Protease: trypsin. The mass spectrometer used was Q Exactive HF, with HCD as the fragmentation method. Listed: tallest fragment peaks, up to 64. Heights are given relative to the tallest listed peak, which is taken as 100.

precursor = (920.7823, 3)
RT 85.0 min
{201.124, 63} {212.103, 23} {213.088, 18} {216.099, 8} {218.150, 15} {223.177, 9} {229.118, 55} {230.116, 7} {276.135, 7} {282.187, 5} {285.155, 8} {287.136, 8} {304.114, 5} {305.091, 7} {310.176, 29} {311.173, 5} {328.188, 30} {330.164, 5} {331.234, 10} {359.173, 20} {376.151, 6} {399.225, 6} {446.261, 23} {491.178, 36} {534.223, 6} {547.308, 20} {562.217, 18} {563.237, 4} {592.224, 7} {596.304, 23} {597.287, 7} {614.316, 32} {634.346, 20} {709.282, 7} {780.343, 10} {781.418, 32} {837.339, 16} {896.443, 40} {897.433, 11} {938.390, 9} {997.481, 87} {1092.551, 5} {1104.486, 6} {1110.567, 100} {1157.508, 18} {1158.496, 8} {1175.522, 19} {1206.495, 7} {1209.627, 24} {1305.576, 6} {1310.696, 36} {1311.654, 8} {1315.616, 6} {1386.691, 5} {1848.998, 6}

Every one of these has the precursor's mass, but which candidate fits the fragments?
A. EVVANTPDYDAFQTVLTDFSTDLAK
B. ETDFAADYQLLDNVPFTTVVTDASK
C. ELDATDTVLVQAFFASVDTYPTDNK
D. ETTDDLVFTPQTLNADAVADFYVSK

It is A, EVVANTPDYDAFQTVLTDFSTDLAK.

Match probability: 99%
Fragment assignments:
  201.124 a(2)
  213.088 int(PD)
  216.099 int(NT)
  218.150 y(2)
  229.118 b(2)
  276.135 int(FQ)
  285.155 int(VAN)
  287.136 int(ANT)
  304.114 int(STD)
  310.176 b(3)-H2O
  328.188 b(3)
  330.164 int(LTD)
  331.234 y(3)
  376.151 int(PDY)
  399.225 b(4)
  446.261 y(4)
  491.178 int(PDYD)
  547.308 y(5)
  562.217 int(PDYDA)
  596.304 b(6)-H2O
  597.287 b(6)-NH3
  614.316 b(6)
  634.346 y(6)
  709.282 int(PDYDAF)
  781.418 y(7)
  896.443 y(8)
  997.481 y(9)
  1092.551 y(10)-H2O
  1104.486 b(10)
  1110.567 y(10)
  1157.508 b(11)-H2O
  1158.496 b(11)-NH3
  1175.522 b(11)
  1209.627 y(11)
  1305.576 b(12)-NH3
  1310.696 y(12)